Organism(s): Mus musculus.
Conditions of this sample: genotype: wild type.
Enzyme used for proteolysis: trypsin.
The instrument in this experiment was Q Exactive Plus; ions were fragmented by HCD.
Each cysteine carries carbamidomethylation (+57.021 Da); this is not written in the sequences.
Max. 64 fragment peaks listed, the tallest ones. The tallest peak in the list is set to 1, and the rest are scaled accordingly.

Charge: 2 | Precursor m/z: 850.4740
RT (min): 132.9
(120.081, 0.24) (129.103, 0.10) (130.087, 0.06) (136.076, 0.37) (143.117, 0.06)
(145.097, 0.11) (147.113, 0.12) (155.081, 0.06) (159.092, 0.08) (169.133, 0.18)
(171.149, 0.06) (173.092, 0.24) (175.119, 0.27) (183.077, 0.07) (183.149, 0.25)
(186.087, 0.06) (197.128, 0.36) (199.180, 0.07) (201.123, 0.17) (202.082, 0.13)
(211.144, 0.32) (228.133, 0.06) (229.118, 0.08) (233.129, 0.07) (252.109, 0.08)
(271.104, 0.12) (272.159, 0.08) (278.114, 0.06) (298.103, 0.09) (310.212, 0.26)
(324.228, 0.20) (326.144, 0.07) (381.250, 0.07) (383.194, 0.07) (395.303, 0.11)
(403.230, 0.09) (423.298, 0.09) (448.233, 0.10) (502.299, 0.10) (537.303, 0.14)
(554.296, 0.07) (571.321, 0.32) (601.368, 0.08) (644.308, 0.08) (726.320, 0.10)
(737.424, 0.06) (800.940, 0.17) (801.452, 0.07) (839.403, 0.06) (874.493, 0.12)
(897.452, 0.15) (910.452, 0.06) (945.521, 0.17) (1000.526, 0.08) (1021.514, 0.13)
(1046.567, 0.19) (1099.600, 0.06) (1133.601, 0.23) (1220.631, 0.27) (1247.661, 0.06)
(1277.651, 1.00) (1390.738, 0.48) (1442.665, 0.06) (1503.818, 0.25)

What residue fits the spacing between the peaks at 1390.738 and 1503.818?
Observed difference: 113.080. Matching residue: leucine or isoleucine (L/I). Residue mass: 113.084.

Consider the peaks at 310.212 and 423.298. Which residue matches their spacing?
Observed 113.086, residue mass 113.084, matched to leucine or isoleucine (L/I).

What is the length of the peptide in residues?
16 residues.

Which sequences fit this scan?
VPLLGSSTACIVVLDR
Estimated confidence: 0.99
Not ruled out: nothing close

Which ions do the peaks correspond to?
145.097  internal TA-28
155.081  internal TA-18
169.133  a2
173.092  internal TA
175.119  y1
183.149  internal PL-28
197.128  b2
201.123  internal LD-28
211.144  internal PL
229.118  internal LD
310.212  b3
324.228  internal PLL
381.250  internal PLLG
395.303  a4
403.230  y3
423.298  b4
502.299  y4
601.368  y5
737.424  b8-18
800.940  y15^2
945.521  y8
1046.567  y9
1133.601  y10
1220.631  y11
1277.651  y12
1390.738  y13
1503.818  y14

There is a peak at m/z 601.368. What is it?
m/z: 601.368 | Ion: y5 | Description: the last 5 residues (VVLDR), charge 1+

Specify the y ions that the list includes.
y1, y3, y4, y5, y8, y9, y10, y11, y12, y13, y14 and y15.

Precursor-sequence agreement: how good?
Compared with the calculated m/z (850.4742), the error amounts to -0.2 ppm.

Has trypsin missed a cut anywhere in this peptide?
None.